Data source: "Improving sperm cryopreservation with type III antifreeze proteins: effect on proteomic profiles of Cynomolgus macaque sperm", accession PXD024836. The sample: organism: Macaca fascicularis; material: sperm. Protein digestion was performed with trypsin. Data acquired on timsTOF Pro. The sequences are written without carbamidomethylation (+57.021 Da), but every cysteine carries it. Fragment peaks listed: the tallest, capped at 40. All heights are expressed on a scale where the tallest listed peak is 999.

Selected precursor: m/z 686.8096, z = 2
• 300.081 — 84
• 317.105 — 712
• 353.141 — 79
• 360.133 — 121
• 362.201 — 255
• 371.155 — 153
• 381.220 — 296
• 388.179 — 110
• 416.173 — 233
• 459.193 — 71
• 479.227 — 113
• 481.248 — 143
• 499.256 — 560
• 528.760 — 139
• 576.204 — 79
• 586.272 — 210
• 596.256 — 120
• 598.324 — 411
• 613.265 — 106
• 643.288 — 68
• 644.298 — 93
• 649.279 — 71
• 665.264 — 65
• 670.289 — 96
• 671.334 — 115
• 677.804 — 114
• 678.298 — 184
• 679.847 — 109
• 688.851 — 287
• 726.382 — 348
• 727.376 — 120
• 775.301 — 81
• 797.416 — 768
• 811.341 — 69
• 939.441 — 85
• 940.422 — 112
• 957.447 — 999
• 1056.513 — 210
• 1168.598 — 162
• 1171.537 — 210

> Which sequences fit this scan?
SNDVCAQVHSQK
Estimated confidence: 0.99
Other contenders: none

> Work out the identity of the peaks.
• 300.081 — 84 b3-NH3
• 317.105 — 712 b3
• 353.141 — 79 ?
• 360.133 — 121 ?
• 362.201 — 255 y3
• 371.155 — 153 ?
• 381.220 — 296 ?
• 388.179 — 110 a4
• 416.173 — 233 b4
• 459.193 — 71 internal VCAQ
• 479.227 — 113 y8++
• 481.248 — 143 y4-H2O
• 499.256 — 560 y4
• 528.760 — 139 y9++
• 576.204 — 79 b5
• 586.272 — 210 y10++
• 596.256 — 120 ?
• 598.324 — 411 y5
• 613.265 — 106 ?
• 643.288 — 68 y11++
• 644.298 — 93 ?
• 649.279 — 71 ?
• 665.264 — 65 ?
• 670.289 — 96 ?
• 671.334 — 115 ?
• 677.804 — 114 p-H2O++
• 678.298 — 184 p-NH3++
• 679.847 — 109 ?
• 688.851 — 287 ?
• 726.382 — 348 y6
• 727.376 — 120 ?
• 775.301 — 81 b7
• 797.416 — 768 y7
• 811.341 — 69 ?
• 939.441 — 85 y8-H2O
• 940.422 — 112 y8-NH3
• 957.447 — 999 y8
• 1056.513 — 210 y9
• 1168.598 — 162 ?
• 1171.537 — 210 y10

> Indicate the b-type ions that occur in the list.
b3, b4, b5 and b7.

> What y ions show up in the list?
y3, y4, y5, y6, y7, y8, y9, y10 and y11.

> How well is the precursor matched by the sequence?
Against the calculated m/z of 686.8173, the error is -11.3 ppm.

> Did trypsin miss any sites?
No missed cleavages.